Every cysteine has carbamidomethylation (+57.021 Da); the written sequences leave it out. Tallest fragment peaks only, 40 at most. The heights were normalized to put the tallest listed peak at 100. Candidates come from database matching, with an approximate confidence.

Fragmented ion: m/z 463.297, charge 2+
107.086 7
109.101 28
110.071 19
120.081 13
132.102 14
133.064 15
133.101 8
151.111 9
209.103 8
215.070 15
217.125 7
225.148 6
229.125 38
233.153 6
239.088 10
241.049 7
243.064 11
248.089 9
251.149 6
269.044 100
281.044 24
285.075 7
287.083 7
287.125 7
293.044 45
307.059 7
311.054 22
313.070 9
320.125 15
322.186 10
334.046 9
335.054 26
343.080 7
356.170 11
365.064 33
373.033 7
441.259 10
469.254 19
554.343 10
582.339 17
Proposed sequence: IFAHLIVL (55%)
Observed mass: 924.579 Da
Fragment annotation: 132.10 [y1]; 469.25 [b4]; 582.34 [b5]; 441.26 [a4]; 554.34 [a5]; 110.07 [imm(H)]; 120.08 [imm(F)]

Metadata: The origin of the sample is Rattus norvegicus. The sample: method: nanoLC-MS/MS, data-dependent acquisition, label-free. The peptides come from proteins digested with trypsin.